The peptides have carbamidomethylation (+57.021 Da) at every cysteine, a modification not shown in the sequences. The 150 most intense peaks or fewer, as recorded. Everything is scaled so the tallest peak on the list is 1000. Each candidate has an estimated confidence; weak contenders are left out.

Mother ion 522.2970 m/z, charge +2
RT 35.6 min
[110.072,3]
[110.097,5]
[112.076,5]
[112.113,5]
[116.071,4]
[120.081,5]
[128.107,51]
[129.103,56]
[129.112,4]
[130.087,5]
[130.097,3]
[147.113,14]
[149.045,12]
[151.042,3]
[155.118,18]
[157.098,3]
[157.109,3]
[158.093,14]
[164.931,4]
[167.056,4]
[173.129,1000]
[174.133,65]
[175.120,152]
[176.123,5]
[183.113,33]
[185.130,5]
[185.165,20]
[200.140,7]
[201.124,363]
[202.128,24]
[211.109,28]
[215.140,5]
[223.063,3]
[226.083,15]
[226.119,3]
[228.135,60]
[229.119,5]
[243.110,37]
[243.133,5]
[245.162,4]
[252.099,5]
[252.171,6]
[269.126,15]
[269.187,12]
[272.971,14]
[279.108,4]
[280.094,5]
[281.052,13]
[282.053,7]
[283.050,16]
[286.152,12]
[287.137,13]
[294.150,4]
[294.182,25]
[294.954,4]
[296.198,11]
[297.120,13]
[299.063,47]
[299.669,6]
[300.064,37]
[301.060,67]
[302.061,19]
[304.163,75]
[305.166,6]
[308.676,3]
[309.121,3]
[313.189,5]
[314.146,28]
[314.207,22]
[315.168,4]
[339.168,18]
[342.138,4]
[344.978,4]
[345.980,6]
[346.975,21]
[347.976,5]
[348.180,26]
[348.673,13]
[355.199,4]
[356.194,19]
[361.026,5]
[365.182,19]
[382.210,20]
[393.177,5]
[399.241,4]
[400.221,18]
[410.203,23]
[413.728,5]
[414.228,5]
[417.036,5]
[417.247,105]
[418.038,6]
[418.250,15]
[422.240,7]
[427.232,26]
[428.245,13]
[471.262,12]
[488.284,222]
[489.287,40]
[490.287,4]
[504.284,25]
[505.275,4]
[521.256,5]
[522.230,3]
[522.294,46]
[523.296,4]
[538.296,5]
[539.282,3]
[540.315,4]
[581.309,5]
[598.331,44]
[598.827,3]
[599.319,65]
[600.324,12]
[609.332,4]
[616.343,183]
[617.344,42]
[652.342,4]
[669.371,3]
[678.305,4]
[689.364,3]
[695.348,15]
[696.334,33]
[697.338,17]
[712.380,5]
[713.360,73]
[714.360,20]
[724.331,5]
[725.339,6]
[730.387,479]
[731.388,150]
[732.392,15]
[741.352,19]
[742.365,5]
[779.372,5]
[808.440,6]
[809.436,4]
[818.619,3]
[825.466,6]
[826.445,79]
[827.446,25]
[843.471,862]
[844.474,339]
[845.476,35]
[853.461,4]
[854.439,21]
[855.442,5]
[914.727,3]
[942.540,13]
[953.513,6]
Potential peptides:
* TVLNQALER | almost certain
Formula: C44H78N14O15
Precursor mass error: +2.2 ppm
Bond coverage: 8 of 8
Source protein: von Willebrand factor A domain-containing protein 3B (VWA3B, Q502W6)
Residues: 962-970
Assignments: 157.109: y1-H2O, 158.093: y1-NH3, 173.129: a2, 174.133: a2 M+1, 175.120: y1, 176.123: y1 M+1, 183.113: b2-H2O, 185.130: int. AL, 200.140: int. LN-CO, 201.124: b2, 202.128: b2 M+1, 215.140: int. LE-CO, 228.135: int. LN, 243.110: int. NQ, 243.133: int. LE, 286.152: y2-H2O, 287.137: y2-NH3, 296.198: b3-H2O, 299.669: y5-H2O(2+), 304.163: y2, 305.166: y2 M+1, 308.676: y5(2+), 313.189: int. QAL, 314.146: int. NQA, 314.207: b3, 356.194: int. LNQ, 400.221: y3-NH3, 413.728: y7-NH3(2+), 414.228: y7-NH3(2+) M+1, 417.247: y3, 418.250: y3 M+1, 422.240: y7(2+), 427.232: int. LNQA, 471.262: y4-NH3, 488.284: y4, 489.287: y4 M+1, 490.287: y4 M+2, 522.294: parent(2+), 538.296: b5-H2O, 539.282: b5-NH3, 598.331: y5-H2O, 599.319: y5-NH3, 600.324: y5-NH3 M+1, 609.332: b6-H2O, 616.343: y5, 617.344: y5 M+1, 712.380: y6-H2O, 713.360: y6-NH3, 714.360: y6-NH3 M+1, 730.387: y6, 731.388: y6 M+1, 732.392: y6 M+2, 825.466: y7-H2O, 826.445: y7-NH3, 827.446: y7-NH3 M+1, 843.471: y7, 844.474: y7 M+1, 845.476: y7 M+2, 942.540: y8

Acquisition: Organism of origin: Homo sapiens. Proteins were digested with trypsin. Fragment ions were generated by HCD.